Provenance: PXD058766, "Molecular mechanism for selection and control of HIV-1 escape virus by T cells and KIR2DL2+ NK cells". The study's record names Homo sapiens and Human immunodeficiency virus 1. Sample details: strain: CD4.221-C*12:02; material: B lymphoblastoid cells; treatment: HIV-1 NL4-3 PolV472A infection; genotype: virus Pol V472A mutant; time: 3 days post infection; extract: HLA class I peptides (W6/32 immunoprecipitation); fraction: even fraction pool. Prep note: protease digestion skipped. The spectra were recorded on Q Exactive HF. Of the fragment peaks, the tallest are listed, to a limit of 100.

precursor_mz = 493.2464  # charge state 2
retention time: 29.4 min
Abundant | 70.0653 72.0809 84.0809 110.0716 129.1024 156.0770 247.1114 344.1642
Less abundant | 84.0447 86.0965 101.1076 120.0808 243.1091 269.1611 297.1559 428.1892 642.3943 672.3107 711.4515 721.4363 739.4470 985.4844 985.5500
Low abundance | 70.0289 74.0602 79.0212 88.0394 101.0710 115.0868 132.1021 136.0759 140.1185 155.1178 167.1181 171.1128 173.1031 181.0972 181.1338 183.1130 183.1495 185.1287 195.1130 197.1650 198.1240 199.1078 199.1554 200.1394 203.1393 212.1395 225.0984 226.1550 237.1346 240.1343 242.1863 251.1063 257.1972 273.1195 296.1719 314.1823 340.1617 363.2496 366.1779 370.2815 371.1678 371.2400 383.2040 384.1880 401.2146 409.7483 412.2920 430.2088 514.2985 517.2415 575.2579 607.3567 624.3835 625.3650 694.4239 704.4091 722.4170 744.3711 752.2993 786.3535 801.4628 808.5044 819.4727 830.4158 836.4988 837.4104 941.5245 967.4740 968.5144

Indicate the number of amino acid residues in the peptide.
It contains 10 residues.

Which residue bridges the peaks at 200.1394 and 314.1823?
Measured gap 114.0429 versus residue mass 114.0429: a match to asparagine (N).

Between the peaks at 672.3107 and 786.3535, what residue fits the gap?
Observed difference: 114.0428. Matching residue: asparagine (N). Residue mass: 114.0429.

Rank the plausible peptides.
KANPFGGASH
Conf.: very strong

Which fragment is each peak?
m/z 70.0653: imm. P
m/z 84.0809: imm. K-NH3
m/z 101.1076: a1
m/z 110.0716: imm. H
m/z 120.0808: imm. F
m/z 156.0770: y1
m/z 183.1130: b2-NH3
m/z 200.1394: b2
m/z 225.0984: y2-H2O
m/z 243.1091: y2
m/z 273.1195: internal-GGAS
m/z 296.1719: b3-H2O
m/z 297.1559: b3-NH3
m/z 314.1823: b3
m/z 371.1678: y4
m/z 428.1892: y5
m/z 430.2088: internal-ANPF
m/z 517.2415: internal-PFGGAS
m/z 575.2579: y6
m/z 672.3107: y7
m/z 786.3535: y8
m/z 830.4158: b9
m/z 985.4844: prec

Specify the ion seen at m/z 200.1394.
The m/z 200.1394 peak is b2, meaning the first 2 residues (KA), charge 1+.